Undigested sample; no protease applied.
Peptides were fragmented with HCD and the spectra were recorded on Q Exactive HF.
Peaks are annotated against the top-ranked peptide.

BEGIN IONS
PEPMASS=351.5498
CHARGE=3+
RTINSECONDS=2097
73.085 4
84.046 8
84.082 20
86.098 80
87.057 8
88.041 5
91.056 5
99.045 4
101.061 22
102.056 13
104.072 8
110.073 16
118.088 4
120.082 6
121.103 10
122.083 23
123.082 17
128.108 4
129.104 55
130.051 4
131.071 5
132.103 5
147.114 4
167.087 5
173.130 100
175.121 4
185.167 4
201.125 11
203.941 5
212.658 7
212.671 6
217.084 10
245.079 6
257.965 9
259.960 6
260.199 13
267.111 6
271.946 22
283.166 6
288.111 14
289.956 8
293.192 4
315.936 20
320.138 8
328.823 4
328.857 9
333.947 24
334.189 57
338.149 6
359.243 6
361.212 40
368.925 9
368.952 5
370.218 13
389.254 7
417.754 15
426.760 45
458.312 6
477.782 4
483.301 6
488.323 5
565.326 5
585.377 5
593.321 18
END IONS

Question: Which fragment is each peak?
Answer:
mz,ion
118.088,y1 +V
370.218,y6++
426.760,y7++ +L
483.301,y8++ +L
201.125,b2 +SL
361.212,b6++
417.754,b7++ +I
173.130,a2
86.098,imm. L/I
87.057,imm. N
110.073,imm. H

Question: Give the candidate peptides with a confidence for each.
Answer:
1) SLLHRNITV (prob. 0.99)

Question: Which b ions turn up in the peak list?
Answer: b2, b6 and b7.